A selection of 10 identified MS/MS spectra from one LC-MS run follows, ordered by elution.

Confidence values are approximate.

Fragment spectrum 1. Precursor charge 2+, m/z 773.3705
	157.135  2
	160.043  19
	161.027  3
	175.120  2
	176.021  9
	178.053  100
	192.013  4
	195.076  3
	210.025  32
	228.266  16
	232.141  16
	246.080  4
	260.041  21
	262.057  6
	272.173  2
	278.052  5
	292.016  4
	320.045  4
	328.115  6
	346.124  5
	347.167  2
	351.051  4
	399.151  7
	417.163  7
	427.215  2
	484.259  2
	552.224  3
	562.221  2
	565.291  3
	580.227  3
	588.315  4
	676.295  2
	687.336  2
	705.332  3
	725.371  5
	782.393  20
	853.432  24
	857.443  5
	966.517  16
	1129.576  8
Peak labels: 175.12 is y1 | 232.14 is y2 | 347.17 is y3 | 588.32 is y5 | 725.37 is y6 | 782.39 is y7 | 853.43 is y8 | 427.22 is y8^2 | 966.52 is y9 | 1129.58 is y10 | 565.29 is y10^2 | 346.12 is b3 | 417.16 is b4 | 580.23 is b5 | 328.12 is b3-H2O | 399.15 is b4-H2O | 562.22 is b5-H2O
Sequences that fit:
- ETDAYLAGHQIDGR	99%
Chemical formula: C65H100N20O24; Monoisotopic mass: 1544.7219 Da; Backbone bonds with an ion: 10 of 13

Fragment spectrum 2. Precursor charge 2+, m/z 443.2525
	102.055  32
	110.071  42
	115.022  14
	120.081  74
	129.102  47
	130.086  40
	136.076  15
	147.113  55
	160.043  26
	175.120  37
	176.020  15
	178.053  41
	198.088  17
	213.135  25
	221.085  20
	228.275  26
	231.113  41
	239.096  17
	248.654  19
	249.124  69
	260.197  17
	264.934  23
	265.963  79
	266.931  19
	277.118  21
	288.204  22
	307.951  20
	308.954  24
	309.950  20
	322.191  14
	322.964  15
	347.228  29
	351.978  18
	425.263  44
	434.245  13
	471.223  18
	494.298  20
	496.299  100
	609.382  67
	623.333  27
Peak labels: 175.12 is y1 | 288.20 is y2 | 425.26 is y3 | 496.30 is y4 | 248.65 is y4^2 | 609.38 is y5 | 277.12 is b2 | 102.06 is a1 | 249.12 is a2 | 434.25 is p-H2O^2 | 322.19 is int. LAH | 110.07 is immonium H | 120.08 is immonium F
Sequences that fit:
- EFLAHIR	99%
Chemical formula: C41H64N12O10; Monoisotopic mass: 884.4868 Da; Backbone bonds with an ion: 5 of 6

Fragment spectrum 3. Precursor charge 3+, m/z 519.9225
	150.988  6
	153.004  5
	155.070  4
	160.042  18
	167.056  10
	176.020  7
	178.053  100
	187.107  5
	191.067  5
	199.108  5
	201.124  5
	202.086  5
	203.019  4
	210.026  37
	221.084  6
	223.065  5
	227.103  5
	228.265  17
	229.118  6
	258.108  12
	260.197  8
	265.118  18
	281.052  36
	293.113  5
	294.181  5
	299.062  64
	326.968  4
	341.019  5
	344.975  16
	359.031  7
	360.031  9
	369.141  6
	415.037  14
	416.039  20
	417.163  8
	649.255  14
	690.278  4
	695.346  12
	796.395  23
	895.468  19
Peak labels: 695.35 is y5 | 796.40 is y6 | 895.47 is y7 | 293.11 is b2 | 265.12 is a2
Sequences that fit:
- YEADALVTYNRDK	90%
Chemical formula: C68H104N18O24; Monoisotopic mass: 1556.7471 Da; Backbone bonds with an ion: 4 of 12

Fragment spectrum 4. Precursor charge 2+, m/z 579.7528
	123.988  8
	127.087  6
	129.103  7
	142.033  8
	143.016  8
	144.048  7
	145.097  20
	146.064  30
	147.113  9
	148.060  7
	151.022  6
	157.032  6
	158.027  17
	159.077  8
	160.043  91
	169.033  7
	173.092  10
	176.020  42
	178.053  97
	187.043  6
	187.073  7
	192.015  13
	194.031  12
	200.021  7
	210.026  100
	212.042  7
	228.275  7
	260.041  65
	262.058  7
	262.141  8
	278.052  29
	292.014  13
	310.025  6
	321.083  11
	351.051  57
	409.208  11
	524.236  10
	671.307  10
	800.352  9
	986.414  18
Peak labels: 147.11 is y1 | 262.14 is y2 | 409.21 is y3 | 524.24 is y4 | 671.31 is y5 | 800.35 is y6 | 986.41 is y8 | 173.09 is b2 | 129.10 is y1-H2O | 145.10 is a2
Sequences that fit:
- ATGEEFDFDK	90%
Chemical formula: C51H71N11O20; Monoisotopic mass: 1157.4877 Da; Backbone bonds with an ion: 7 of 9

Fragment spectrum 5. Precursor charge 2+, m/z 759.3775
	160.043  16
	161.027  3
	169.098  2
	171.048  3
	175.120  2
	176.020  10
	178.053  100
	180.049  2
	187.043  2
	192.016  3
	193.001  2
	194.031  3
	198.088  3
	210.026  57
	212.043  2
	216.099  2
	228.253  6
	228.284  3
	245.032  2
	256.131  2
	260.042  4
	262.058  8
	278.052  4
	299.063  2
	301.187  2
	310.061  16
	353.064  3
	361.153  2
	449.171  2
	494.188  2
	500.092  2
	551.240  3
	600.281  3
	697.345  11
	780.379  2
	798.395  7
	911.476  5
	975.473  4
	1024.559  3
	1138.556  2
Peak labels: 600.28 is y6 | 697.35 is y7 | 798.40 is y8 | 911.48 is y9 | 1024.56 is y10 | 216.10 is b3 | 494.19 is b5 | 975.47 is b10 | 780.38 is y8-H2O | 198.09 is b3-H2O
Sequences that fit:
- AGSDYLITPGMGAHK	90%
Chemical formula: C66H104N18O21S; Monoisotopic mass: 1516.7344 Da; Backbone bonds with an ion: 7 of 14

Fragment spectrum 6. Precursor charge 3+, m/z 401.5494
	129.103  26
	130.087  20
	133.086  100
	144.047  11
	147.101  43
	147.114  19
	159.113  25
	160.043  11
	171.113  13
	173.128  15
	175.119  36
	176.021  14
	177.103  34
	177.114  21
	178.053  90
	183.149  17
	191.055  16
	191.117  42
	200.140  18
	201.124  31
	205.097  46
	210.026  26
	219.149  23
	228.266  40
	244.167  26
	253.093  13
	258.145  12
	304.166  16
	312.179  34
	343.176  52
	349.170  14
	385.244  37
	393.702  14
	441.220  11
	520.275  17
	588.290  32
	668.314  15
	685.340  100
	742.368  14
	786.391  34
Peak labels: 175.12 is y1 | 312.18 is y2 | 441.22 is y3 | 588.29 is y4 | 685.34 is y5 | 343.18 is y5^2 | 786.39 is y6 | 393.70 is y6^2 | 171.11 is b2 | 668.31 is y5-NH3 | 304.17 is int. GFV
Sequences that fit:
- IGFVTPFEHR	99%
Chemical formula: C57H83N15O14; Monoisotopic mass: 1201.6244 Da; Backbone bonds with an ion: 7 of 9

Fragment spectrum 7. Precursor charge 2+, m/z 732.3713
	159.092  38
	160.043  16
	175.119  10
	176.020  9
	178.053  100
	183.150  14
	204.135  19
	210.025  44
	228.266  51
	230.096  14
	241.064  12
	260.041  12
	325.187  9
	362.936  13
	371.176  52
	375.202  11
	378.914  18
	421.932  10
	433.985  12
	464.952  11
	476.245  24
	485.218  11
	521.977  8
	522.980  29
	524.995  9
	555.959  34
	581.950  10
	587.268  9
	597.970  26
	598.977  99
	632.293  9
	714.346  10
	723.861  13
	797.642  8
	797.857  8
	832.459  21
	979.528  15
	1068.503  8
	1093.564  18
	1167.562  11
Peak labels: 204.14 is y2 | 375.20 is y4 | 476.25 is y5 | 832.46 is y9 | 979.53 is y10 | 1093.56 is y11 | 371.18 is b3 | 485.22 is b4 | 632.29 is b5 | 230.10 is a2 | 723.86 is p-NH3^2 | 325.19 is int. PIN
Sequences that fit:
- C(cam)PINFVGTVTGNGK	90%
Chemical formula: C63H102N18O20S; Monoisotopic mass: 1462.7238 Da; Backbone bonds with an ion: 6 of 13

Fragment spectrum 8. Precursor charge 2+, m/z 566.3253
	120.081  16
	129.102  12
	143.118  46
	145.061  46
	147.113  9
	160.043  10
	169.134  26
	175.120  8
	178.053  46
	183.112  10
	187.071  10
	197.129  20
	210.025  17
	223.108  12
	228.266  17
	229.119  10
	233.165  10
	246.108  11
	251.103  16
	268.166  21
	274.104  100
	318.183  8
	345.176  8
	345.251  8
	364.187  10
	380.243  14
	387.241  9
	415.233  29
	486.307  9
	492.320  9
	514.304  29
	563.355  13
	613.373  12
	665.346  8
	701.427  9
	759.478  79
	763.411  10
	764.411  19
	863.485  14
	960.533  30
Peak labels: 147.11 is y1 | 345.25 is y3 | 492.32 is y4 | 563.36 is y5 | 759.48 is y7 | 380.24 is y7^2 | 145.06 is b2 | 274.10 is b3 | 129.10 is y1-H2O | 246.11 is a3 | 169.13 is int. VP-CO | 187.07 is int. GE | 197.13 is int. VP | 229.12 is int. EV | 268.17 is int. PVA | 318.18 is int. VAF | 415.23 is int. PVAF | 514.30 is int. PVAFV | 613.37 is int. PVAFVV | 120.08 is immonium F
Sequences that fit:
- SGEVPVAFVVK	99%
Chemical formula: C53H86N12O15; Monoisotopic mass: 1130.6336 Da; Backbone bonds with an ion: 7 of 10

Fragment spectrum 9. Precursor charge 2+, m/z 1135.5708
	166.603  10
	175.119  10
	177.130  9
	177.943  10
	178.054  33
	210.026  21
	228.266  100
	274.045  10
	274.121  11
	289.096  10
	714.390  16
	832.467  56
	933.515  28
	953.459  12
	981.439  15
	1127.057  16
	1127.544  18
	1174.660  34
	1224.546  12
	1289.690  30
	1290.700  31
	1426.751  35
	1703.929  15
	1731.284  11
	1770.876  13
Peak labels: 175.12 is y1 | 832.47 is y8 | 933.52 is y9 | 1174.66 is y11 | 1289.69 is y12 | 1426.75 is y13 | 274.12 is b2 | 981.44 is b8 | 1224.55 is b10 | 1127.06 is p-NH3^2 | 289.10 is int. C(cam)Q | 1290.70 is y12 isotope
Sequences that fit:
- LC(cam)QVDDLHDQLTPLAAAYAR	90%
Chemical formula: C98H156N28O32S; Monoisotopic mass: 2269.1161 Da; Backbone bonds with an ion: 8 of 19

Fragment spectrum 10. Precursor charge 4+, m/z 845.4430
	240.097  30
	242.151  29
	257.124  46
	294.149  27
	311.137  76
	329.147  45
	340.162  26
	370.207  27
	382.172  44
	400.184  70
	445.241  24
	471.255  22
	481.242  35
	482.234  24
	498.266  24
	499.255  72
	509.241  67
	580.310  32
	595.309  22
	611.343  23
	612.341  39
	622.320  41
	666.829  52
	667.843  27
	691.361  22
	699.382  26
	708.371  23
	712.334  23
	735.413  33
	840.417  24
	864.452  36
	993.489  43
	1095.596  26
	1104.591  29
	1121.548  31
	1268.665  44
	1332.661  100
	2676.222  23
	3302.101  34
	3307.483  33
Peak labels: 294.15 is y2 | 509.24 is y4 | 622.32 is y5 | 735.41 is y6 | 864.45 is y7 | 993.49 is y8 | 1121.55 is y9 | 1332.66 is y11 | 666.83 is y11^2 | 329.15 is b3 | 400.18 is b4 | 499.26 is b5 | 612.34 is b6 | 840.42 is b8 | 445.24 is y4-CH4SO | 311.14 is b3-H2O | 382.17 is b4-H2O | 481.24 is b5-H2O | 595.31 is b6-NH3 | 708.37 is b7-H2O | 471.26 is a5 | 242.15 is int. QL | 257.12 is int. QQ | 340.16 is int. PNQ | 370.21 is int. QLQ | 498.27 is int. QLQQ
Sequences that fit:
- EAQAVINNLGAQLQQQLNLPNQEELINTM(ox)K	90%
Chemical formula: C143H240N42O50S; Monoisotopic mass: 3377.7249 Da; Backbone bonds with an ion: 13 of 29

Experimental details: Sample: Temnothorax nylanderi. enzyme=trypsin. The fragmentation method was HCD, and the measurements were made on Q Exactive HF.